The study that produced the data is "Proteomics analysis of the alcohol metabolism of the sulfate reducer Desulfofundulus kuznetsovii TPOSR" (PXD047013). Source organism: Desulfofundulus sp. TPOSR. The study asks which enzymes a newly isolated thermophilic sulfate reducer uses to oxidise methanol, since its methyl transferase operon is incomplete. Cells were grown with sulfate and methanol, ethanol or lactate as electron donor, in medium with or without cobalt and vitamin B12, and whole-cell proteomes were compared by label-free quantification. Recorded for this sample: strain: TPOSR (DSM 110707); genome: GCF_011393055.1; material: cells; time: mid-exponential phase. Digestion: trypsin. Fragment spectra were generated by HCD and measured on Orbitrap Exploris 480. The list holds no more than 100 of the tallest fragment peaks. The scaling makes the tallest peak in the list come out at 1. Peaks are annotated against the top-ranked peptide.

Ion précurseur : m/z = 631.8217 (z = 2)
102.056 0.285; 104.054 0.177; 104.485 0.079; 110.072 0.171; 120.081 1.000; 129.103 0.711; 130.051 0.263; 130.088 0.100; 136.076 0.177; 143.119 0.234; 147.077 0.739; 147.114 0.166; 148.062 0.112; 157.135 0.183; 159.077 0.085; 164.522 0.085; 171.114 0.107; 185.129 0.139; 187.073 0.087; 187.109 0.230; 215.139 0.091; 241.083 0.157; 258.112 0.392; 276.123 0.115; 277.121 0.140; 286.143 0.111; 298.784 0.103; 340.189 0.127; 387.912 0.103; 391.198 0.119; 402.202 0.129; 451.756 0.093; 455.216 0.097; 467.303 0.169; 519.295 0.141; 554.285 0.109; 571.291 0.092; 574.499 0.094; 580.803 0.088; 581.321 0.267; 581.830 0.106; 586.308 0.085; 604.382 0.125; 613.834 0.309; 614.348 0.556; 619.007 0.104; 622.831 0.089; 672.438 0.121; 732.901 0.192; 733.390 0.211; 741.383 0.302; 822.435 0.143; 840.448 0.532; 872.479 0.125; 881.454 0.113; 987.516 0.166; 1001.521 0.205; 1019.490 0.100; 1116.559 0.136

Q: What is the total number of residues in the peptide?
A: Its length is 11 residues.

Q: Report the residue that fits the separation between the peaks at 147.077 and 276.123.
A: Difference 129.046, in line with glutamate (E) (residue mass 129.043).

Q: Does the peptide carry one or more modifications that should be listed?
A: No, there is none to report.

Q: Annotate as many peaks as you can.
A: 147.08 -> y1 +Q, 276.12 -> y2 +E, 159.08 -> b2 +TG, 402.20 -> b4 +KD, 741.38 -> b7 +PLE, 840.45 -> b8 +V, 987.52 -> b9 +F, 1116.56 -> b10 +E, 130.05 -> y1-17, 258.11 -> y2-18, 822.44 -> b8-18, 340.19 -> internal PLE, 455.22 -> internal DPLE, 102.06 -> imm(E), 120.08 -> imm(F)

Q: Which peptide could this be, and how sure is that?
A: TGKDPLEVFEQ, near certain, 99%